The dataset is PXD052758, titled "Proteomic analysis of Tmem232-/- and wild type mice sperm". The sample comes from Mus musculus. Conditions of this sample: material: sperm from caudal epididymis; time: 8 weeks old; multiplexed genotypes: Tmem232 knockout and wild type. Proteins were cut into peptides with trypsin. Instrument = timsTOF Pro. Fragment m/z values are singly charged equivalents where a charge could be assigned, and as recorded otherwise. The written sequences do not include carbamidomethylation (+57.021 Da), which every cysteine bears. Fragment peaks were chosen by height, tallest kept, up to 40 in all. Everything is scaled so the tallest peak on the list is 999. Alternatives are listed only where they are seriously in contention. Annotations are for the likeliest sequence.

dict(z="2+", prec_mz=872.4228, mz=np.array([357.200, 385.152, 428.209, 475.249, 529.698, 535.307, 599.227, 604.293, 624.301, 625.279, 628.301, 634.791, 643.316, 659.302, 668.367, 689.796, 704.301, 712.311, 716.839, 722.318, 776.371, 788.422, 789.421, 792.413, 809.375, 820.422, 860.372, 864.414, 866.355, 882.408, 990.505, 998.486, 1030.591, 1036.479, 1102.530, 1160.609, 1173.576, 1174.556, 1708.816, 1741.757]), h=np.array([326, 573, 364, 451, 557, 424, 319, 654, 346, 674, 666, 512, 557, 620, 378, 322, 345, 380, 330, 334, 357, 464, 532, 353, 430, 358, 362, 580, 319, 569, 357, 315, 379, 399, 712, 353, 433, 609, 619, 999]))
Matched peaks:
475.249	y4
604.293	y5 +E
788.422	y7 +LA
1102.530	y10 +NAE
1173.576	y11 +A
624.301	b6-18
625.279	b6-17
809.375	b8-18
Assignment: QALEEANAELAEAQEK
Estimated confidence: 90%
Chemical formula: C72H118N20O30
Calculated mass: 1742.8323 Da
Error: -0.7 ppm
Intensity explained: 22%
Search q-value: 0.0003
Protein: Dynein axonemal heavy chain 17 (Dnah17, Q69Z23)
Residues: 3247-3262
Taxon: Mus musculus
Neutral mass: 1742.831 Da
Order not shown by the fragments: Q1-E5, N7-E9, L10-A11, A13-K16